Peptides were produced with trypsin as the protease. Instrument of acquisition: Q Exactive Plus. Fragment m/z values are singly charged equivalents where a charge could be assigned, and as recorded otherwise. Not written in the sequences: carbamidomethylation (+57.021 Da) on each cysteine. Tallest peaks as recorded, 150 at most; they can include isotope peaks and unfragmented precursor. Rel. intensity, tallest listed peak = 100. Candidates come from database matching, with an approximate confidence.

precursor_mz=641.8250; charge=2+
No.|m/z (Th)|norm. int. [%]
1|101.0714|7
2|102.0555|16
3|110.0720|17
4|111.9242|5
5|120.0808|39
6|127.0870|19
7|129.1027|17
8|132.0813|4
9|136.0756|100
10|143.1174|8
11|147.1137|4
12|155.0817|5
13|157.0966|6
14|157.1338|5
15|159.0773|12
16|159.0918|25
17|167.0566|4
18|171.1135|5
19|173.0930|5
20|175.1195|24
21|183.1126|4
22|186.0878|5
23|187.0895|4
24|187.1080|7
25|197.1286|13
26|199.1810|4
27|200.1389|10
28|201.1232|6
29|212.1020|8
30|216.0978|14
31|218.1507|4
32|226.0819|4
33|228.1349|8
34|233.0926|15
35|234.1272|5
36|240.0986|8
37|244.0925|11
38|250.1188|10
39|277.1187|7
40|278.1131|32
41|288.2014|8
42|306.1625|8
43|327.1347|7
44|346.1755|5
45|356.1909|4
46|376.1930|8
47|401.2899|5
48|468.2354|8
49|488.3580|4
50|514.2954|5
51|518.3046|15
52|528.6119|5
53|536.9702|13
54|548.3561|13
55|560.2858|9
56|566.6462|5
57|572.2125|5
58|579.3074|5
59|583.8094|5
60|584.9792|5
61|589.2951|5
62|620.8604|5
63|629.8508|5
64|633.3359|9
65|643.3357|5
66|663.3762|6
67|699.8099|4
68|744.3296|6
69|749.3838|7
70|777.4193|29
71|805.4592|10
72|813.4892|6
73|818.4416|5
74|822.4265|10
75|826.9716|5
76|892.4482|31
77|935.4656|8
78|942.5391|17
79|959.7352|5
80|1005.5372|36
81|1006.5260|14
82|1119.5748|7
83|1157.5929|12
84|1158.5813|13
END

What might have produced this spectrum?
YNLDNDFIIR
Posterior probability: 0.99

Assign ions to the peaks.
mz,ion
136.08,Imm-Y
120.08,Imm-F
1005.54,y8+
278.11,b2+
892.45,y7+
777.42,y6+
175.12,y1+
548.36,y4+
250.12,a2+
560.29,y9++
288.20,y2+
1119.57,y9+
663.38,y5+
401.29,y3+

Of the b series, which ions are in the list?
b2.

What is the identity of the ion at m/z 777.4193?
The peak at m/z 777.4193 is assigned to y6+, which represents the last 6 residues (NDFIIR), charge 1+.

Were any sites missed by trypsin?
The peptide contains none.

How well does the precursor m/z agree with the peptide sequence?
Calculated m/z 641.8250 implies an error of +0.1 ppm.